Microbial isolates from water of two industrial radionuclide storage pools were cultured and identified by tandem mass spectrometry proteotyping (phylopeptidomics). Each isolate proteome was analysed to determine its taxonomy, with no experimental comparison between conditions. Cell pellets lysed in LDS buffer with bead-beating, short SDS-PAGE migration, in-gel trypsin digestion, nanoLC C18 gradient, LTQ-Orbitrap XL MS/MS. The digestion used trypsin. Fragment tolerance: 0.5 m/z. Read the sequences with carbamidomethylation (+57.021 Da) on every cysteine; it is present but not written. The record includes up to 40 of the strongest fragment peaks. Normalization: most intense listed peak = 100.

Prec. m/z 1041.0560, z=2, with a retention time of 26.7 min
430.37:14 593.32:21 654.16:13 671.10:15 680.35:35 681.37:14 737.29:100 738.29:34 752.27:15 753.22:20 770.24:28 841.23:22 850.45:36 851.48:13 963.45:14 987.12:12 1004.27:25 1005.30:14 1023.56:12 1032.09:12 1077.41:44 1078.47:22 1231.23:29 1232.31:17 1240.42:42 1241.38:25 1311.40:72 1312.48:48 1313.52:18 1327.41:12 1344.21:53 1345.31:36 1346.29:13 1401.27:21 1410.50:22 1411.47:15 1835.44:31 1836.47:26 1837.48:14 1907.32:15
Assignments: 430.37 (y4), 593.32 (y5), 680.35 (y6), 737.29 (y7), 850.45 (y8), 963.45 (y9), 1077.41 (y10), 1240.42 (y11), 1311.40 (y12), 1410.50 (y13), 671.10 (b7), 770.24 (b8), 841.23 (b9), 1004.27 (b10), 1231.23 (b12), 654.16 (b7-NH3), 752.27 (b8-H2O), 753.22 (b8-NH3), 1327.41 (b13-NH3), 1032.09 (parent-H2O^2), 681.37 (y6 13C), 738.29 (y7 13C), 851.48 (y8 13C), 1005.30 (b10 13C), 1078.47 (y10 13C), 1232.31 (b12 13C), 1241.38 (y11 13C), 1312.48 (y12 13C), 1411.47 (y13 13C)
Ranking: {"VASGENLVAYNILGSYAIAR": "99%"}
Modifications: none; Precursor error: +1.0 ppm; Matched intensity: 76%; Bond coverage: 10 of 19; Observed mass: 2080.097 Da